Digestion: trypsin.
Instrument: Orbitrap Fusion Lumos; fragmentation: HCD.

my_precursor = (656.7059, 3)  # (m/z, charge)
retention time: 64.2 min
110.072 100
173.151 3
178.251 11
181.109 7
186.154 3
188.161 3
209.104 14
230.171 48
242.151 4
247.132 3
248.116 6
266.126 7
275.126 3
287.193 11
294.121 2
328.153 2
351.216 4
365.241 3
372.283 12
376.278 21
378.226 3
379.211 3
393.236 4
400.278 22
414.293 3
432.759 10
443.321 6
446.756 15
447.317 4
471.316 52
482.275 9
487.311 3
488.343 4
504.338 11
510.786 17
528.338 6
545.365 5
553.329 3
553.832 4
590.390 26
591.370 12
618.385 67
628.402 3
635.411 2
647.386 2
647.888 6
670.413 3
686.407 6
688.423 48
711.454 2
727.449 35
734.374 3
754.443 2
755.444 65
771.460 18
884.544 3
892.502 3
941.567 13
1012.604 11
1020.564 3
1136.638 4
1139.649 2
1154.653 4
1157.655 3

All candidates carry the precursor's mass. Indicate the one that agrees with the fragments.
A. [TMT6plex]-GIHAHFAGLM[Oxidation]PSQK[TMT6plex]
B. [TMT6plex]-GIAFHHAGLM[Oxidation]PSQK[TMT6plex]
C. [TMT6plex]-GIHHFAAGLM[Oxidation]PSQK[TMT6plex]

Choice B ([TMT6plex]-GIAFHHAGLM[Oxidation]PSQK[TMT6plex]).

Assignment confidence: almost certain, 99%
Explained peaks: 110.07 H immonium | 618.39 b4 | 755.44 b5 | 471.32 b3 | 230.17 tag ion | 688.42 y4 | 727.45 a5 | 590.39 a4 | 400.28 b2 | 376.28 y1 | 771.46 y5-CH4SO | 510.79 b8^2 | 446.76 b6^2 | 209.10 int. HA | 941.57 y7-CH4SO | 591.37 y3 | 372.28 a2 | 1012.60 y8-CH4SO | 504.34 y2 | 287.19 b1 | 482.28 b7^2 | 266.13 int. HAG | 181.11 int. HA-CO | 443.32 a3 | 242.15 int. AGL | 670.41 y4-H2O | 275.13 int. HH | 884.54 y6-CH4SO | 487.31 y2-NH3 | 378.23 b5^2 | 892.50 b6 | 379.21 int. HAGL | 1020.56 b8 | 247.13 int. HH-CO